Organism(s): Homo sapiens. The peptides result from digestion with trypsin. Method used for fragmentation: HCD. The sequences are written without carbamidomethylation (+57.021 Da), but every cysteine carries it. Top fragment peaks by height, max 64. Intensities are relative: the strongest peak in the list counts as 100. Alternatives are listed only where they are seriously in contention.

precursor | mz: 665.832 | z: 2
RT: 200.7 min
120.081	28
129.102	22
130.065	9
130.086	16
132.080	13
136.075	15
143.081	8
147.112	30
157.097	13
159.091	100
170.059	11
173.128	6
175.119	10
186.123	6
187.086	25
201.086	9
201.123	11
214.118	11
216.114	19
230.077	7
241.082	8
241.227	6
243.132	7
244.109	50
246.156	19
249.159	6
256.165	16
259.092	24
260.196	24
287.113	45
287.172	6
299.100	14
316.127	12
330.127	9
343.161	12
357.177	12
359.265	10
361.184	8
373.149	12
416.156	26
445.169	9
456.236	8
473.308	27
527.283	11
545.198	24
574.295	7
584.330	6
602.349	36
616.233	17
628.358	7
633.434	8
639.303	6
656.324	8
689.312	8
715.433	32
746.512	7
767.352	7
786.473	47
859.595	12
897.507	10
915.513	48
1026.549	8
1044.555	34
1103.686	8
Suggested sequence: [Carbamyl]-GWEEALENVIK, probability 99%
Modified residues: carbamylation on the N-terminus | Molecular formula: C59H91N15O20 | Monoisotopic mass: 1329.6565 Da | Share of listed intensity explained: 62% | Bond coverage: 9 of 10 | Protein: HEAT repeat-containing protein 1 (HEATR1, Q9H583) | Organism: Homo sapiens | Neutral mass: 1329.649 Da | Residues the ladder does not order: G1-W2
Fragment ions:
120.081	28 "?"
129.102	22 "y1-H2O"
130.065	9 "?"
130.086	16 "y1-NH3"
132.080	13 "?"
136.075	15 "?"
143.081	8 "?"
147.112	30 "y1"
157.097	13 "?"
159.091	100 "imm(W)"
170.059	11 "?"
173.128	6 "?"
175.119	10 "?"
186.123	6 "internal NV-CO"
187.086	25 "?"
201.086	9 "internal EA"
201.123	11 "?"
214.118	11 "internal NV"
216.114	19 "?"
230.077	7 "?"
241.082	8 "internal EE-H2O"
241.227	6 "?"
243.132	7 "internal LE"
244.109	50 "?"
246.156	19 "?"
249.159	6 "?"
256.165	16 "?"
259.092	24 "internal EE"
260.196	24 "y2"
287.113	45 "b2"
287.172	6 "?"
299.100	14 "?"
316.127	12 "internal WE"
330.127	9 "internal EEA"
343.161	12 "internal ENV"
357.177	12 "internal LEN"
359.265	10 "y3"
361.184	8 "?"
373.149	12 "?"
416.156	26 "b3"
445.169	9 "internal WEE"
456.236	8 "?"
473.308	27 "y4"
527.283	11 "?"
545.198	24 "b4"
574.295	7 "?"
584.330	6 "?"
602.349	36 "y5"
616.233	17 "b5"
628.358	7 "?"
633.434	8 "?"
639.303	6 "?"
656.324	8 "?"
689.312	8 "?"
715.433	32 "y6"
746.512	7 "?"
767.352	7 "?"
786.473	47 "y7"
859.595	12 "?"
897.507	10 "y8-H2O"
915.513	48 "y8"
1026.549	8 "y9-H2O"
1044.555	34 "y9"
1103.686	8 "?"